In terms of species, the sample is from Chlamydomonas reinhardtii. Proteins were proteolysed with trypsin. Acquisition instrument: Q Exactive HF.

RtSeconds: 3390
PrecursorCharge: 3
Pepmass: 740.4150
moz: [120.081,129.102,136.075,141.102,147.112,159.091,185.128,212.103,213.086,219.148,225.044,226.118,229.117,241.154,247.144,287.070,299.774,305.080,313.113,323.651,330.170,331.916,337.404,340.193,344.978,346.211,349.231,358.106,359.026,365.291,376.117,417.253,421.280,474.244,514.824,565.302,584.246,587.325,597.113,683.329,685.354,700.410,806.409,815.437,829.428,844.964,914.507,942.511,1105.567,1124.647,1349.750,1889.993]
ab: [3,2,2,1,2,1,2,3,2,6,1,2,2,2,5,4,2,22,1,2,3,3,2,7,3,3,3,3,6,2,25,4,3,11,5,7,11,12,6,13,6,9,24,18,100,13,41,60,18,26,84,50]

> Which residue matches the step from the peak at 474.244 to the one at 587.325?
Peak-to-peak difference 113.081; matches leucine or isoleucine (L/I), residue mass 113.084.

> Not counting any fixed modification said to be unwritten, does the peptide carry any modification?
No, none.

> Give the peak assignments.
ion	m/z
y4	474.24
y5 +L	587.33
y6 +I	700.41
y7 +D	815.44
y8 +V	914.51
y10 +PI	1124.65
y12 +PQ	1349.75
y15++ +PNK	844.96
b2 +VF	247.14
b3 +V	346.21
b4 +A	417.25
a2	219.15
F immonium	120.08

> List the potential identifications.
- VFVANPNKPQPIVDILANNR: 99%

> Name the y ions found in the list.
y4, y5, y6, y7, y8, y10, y12 and y15.

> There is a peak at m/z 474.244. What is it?
m/z 474.244 is y4: the last 4 residues (ANNR), charge 1+.

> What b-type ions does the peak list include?
b2, b3 and b4.